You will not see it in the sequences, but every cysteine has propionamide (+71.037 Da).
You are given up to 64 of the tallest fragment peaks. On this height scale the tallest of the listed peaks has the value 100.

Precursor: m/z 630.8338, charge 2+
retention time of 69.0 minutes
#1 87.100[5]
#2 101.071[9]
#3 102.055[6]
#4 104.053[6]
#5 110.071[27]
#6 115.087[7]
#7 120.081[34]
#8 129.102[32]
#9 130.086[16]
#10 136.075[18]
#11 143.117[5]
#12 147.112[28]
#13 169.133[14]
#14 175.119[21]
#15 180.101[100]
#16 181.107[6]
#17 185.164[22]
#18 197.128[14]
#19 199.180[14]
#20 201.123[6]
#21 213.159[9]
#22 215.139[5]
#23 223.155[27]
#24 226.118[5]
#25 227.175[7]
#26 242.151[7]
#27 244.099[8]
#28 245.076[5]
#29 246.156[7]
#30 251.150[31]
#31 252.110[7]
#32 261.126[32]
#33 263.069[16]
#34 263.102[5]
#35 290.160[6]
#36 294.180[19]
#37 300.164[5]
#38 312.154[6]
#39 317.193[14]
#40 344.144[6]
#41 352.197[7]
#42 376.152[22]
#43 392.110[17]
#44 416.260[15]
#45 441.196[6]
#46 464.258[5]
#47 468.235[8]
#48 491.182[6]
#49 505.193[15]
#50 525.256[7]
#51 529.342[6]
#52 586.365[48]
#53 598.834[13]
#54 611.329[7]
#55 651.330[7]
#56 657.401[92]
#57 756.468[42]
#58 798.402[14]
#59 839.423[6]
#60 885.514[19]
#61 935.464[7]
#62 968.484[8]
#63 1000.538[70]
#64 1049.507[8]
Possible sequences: {"LM(ox)DEVAGIVAAR": "secure"}
Chemical formula: C53H93N15O18S
Calculated monoisotopic mass: 1259.6544 Da
Precursor mass error: -1.1 ppm
Bond coverage: 10 of 11
Protein match: Cytosolic acyl coenzyme A thioester hydrolase (ACOT7, O00154)
Location: 253-264
Protein's organism: Homo sapiens
Precursor neutral mass: 1259.653 Da
Assigned peaks:
imm(E)	102.055
imm(M)	104.053
y1	175.119
b2-64	197.128
internal AGI	242.151
y2	246.156
b2	261.126
y3-17	300.164
b3-64	312.154
y3	317.193
internal DEV	344.144
b3	376.152
internal M(ox)DE	392.110
y4	416.260
b4-64	441.196
internal M(ox)DEV	491.182
b4	505.193
y5	529.342
y6	586.365
precursor-64^2	598.834
y7	657.401
y8	756.468
y9	885.514
y10	1000.538
Apparently also in the isolation window: LVNHFVEEFK, 2+, precursor 631.33. Ions: y1 147.112, b2 213.159, y2 294.180, b4 464.258, b5 611.329, y5 651.330, y6 798.402, y7 935.464, b8 968.484, y8 1049.507

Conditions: The sample comes from Homo sapiens. Pathological Tau was isolated from post-mortem brain tissue of people with different tauopathies to find disease-specific molecular features. This subset compares progressive supranuclear palsy, corticobasal degeneration and Pick's disease in one brain region (Brodmann area 39). Sample details: material: brain tissue, Brodmann area 39; extract: sarkosyl-insoluble fraction; clinical group: corticobasal degeneration. Protein cleavage by trypsin. Instrument: Q Exactive HF (fragmentation by HCD).